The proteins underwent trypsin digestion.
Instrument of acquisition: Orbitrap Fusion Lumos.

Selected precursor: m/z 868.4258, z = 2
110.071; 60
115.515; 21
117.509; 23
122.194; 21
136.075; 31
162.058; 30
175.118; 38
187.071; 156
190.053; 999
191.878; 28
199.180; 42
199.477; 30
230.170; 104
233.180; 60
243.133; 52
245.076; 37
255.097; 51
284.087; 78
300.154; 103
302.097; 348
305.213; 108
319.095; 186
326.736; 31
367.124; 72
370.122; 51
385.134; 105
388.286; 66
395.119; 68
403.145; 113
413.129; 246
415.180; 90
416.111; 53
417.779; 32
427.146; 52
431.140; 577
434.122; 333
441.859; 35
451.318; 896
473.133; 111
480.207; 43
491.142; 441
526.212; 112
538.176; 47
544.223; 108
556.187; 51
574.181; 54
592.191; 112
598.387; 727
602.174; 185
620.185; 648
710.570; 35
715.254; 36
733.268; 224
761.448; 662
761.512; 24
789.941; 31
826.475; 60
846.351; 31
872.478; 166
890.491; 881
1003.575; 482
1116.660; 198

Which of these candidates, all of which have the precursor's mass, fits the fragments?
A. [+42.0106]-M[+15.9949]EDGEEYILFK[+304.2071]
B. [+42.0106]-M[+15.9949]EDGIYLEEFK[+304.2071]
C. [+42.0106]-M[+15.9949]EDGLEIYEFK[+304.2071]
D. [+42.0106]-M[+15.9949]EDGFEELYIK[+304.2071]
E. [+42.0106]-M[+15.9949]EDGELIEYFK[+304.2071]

E, sequence [+42.0106]-M[+15.9949]EDGELIEYFK[+304.2071]. b and y ions matched to peaks: 8 for A, 6 for B, 10 for C, 5 for D and 13 for E.

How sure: 99%
Annotated peaks: 136.08 is immonium Y, 162.06 is a1, 187.07 is GE internal, 190.05 is b1, 243.13 is EL internal, 245.08 is ED internal, 255.10 is b2-CH4SO, 284.09 is EDG-H2O internal, 300.15 is GEL internal, 302.10 is EDG internal, 305.21 is tag ion, 319.10 is b2, 370.12 is b3-CH4SO, 415.18 is DGEL internal, 416.11 is b3-H2O, 427.15 is b4-CH4SO, 431.14 is EDGE internal, 434.12 is b3, 451.32 is y1, 473.13 is b4-H2O, 491.14 is b4, 556.19 is b5-CH4SO, 592.19 is a5, 598.39 is y2, 602.17 is b5-H2O, 620.19 is b5, 715.25 is b6-H2O, 733.27 is b6, 761.45 is y3, 846.35 is b7, 872.48 is y4-H2O, 890.49 is y4, 1003.58 is y5, 1116.66 is y6